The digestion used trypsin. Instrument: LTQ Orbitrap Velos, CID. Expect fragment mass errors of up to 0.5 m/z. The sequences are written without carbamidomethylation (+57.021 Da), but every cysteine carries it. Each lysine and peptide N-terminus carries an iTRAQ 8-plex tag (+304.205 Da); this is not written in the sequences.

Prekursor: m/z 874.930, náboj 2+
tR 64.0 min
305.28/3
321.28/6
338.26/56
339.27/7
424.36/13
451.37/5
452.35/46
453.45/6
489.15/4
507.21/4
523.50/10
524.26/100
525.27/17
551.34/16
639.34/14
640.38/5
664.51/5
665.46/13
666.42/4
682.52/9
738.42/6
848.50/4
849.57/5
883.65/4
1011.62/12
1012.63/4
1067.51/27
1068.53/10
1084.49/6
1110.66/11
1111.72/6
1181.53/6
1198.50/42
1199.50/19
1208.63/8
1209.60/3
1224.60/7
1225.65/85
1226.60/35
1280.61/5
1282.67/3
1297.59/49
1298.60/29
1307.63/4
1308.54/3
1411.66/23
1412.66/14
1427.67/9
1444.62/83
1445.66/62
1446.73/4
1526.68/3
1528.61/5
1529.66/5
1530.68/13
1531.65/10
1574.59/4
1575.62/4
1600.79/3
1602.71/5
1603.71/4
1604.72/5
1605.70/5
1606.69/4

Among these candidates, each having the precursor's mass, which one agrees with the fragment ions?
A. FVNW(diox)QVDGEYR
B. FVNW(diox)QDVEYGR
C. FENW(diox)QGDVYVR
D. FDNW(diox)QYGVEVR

Result: A, FVNW(diox)QVDGEYR. Totals of matched b and y ions: 17 for A, 12 for B, 3 for C and 4 for D.

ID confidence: very likely, 90%
Fragment ions:
- y2-NH3, 321.28
- y2, 338.26
- a1, 424.36
- b1, 452.35
- b1 isotope, 453.45
- y4-NH3, 507.21
- a2, 523.50
- y4, 524.26
- y4 isotope, 525.27
- b2, 551.34
- y5, 639.34
- y5 isotope, 640.38
- b3, 665.46
- b3 isotope, 666.42
- y6, 738.42
- y7-H2O, 848.50
- b4, 883.65
- b5, 1011.62
- b5 isotope, 1012.63
- y8-NH3, 1067.51
- y8-NH3 isotope, 1068.53
- y8, 1084.49
- b6, 1110.66
- b6 isotope, 1111.72
- y9-NH3, 1181.53
- y9, 1198.50
- y9 isotope, 1199.50
- b7-NH3, 1208.63
- b7-NH3 isotope, 1209.60
- b7, 1225.65
- b7 isotope, 1226.60
- y10-NH3, 1280.61
- b8, 1282.67
- y10, 1297.59
- y10 isotope, 1298.60
- b9, 1411.66
- b9 isotope, 1412.66